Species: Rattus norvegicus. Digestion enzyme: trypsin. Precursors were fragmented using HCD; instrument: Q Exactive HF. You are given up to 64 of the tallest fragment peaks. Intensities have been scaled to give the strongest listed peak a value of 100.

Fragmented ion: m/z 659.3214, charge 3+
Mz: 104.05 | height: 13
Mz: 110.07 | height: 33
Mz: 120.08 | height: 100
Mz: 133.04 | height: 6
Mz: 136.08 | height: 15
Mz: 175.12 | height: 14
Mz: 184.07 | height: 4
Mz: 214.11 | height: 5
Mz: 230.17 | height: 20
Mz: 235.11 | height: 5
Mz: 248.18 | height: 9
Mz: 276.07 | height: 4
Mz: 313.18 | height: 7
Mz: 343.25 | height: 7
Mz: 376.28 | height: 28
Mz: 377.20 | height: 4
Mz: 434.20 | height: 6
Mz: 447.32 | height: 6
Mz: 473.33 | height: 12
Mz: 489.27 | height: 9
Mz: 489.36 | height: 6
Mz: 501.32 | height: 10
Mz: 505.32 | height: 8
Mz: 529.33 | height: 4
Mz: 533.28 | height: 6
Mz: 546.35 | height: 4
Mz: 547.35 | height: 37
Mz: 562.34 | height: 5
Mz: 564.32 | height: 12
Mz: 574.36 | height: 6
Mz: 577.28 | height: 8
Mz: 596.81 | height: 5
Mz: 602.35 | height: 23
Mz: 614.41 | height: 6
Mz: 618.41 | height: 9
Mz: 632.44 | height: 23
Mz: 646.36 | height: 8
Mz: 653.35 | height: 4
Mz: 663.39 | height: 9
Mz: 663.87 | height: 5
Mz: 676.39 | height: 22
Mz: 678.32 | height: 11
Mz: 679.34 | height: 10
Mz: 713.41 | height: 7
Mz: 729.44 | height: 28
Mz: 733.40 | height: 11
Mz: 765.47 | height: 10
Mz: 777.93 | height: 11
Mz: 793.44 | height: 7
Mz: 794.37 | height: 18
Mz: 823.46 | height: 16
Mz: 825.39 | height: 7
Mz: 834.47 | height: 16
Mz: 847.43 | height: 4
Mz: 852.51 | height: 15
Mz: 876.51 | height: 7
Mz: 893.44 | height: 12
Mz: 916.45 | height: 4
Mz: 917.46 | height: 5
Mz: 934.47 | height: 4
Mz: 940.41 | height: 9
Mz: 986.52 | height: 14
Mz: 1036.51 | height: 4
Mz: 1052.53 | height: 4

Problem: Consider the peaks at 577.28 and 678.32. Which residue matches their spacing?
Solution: The separation is 101.04, consistent with threonine (T) at residue mass 101.05.

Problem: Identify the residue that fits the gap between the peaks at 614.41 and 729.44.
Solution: The interval measures 115.03 and matches aspartate (D), residue mass 115.03.

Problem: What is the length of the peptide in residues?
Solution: Number of residues: 15.

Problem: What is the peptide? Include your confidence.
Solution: [TMT6plex]-SLALDFC[Carbamidomethyl]DFTAEMAR
Match confidence: near certain
Close rivals: none

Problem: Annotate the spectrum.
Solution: 175.12: y1 +R, 377.20: y3 +MA, 577.28: y5 +AE, 678.32: y6 +T, 825.39: y7 +F, 940.41: y8 +D, 501.32: b3 +[TMT6plex]-SLA, 614.41: b4 +L, 729.44: b5 +D, 876.51: b6 +F, 473.33: a3, 104.05: imm(M), 120.08: imm(F), 133.04: imm(C(cam)), 230.17: tag ion

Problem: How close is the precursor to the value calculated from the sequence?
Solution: m/z calculated: 659.3200. Resulting error: +2.1 ppm.

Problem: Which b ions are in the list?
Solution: b3, b4, b5 and b6.

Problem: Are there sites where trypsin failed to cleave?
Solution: No, none.